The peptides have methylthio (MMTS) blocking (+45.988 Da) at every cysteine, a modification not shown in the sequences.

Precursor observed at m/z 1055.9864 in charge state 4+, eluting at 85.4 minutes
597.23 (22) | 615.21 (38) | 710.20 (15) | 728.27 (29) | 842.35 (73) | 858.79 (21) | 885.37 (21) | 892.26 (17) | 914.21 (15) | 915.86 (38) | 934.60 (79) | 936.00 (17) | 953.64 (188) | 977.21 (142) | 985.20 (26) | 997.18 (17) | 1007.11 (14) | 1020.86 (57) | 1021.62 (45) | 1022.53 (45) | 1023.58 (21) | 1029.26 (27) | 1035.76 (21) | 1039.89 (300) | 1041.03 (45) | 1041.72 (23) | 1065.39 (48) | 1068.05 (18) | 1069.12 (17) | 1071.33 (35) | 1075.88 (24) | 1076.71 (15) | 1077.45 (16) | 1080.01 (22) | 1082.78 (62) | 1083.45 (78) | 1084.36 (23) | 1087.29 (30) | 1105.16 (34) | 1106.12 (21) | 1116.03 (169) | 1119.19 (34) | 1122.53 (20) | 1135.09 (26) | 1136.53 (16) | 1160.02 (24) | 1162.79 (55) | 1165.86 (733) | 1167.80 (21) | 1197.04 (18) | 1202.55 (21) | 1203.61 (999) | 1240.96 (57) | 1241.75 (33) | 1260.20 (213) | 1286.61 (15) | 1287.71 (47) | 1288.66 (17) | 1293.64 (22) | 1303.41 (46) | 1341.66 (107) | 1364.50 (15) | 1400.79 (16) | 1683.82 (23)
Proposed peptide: AEDEGIICVEGMAGGAVHIDYNCVPSVIYTHPEVAWVGK
Confidence: 0.90
PTMs: only the fixed ones
Calculated monoisotopic mass: 4219.9186 Da
Error: -0.5 ppm
Matched intensity: 18%
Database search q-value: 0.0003
Neutral mass: 4219.916 Da
Residues the ladder does not order: A1-I6, V9-E10, G11-M12, G14-T30, P32-K39
Annotated peaks:
- 1039.89: y29+++
- 1116.03: y31+++
- 977.21: y27+++
- 1022.53: y9+
- 615.21: b6+
- 728.27: b7+
- 1293.64: b12+
- 597.23: b6-H2O+
- 885.37: y8+
- 1023.58: y9+ 13C
- 1364.50: b13+

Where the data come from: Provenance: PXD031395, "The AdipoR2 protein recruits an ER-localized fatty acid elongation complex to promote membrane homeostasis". The study's record names Caenorhabditis elegans and Homo sapiens. Sample details: material: whole worms; extract: anti-HA immunoprecipitate; method: Orbitrap Fusion, CID ion trap. Enzymatic digestion was performed using trypsin. These are CID spectra. MS2 resolution: low (0.5 m/z tolerance).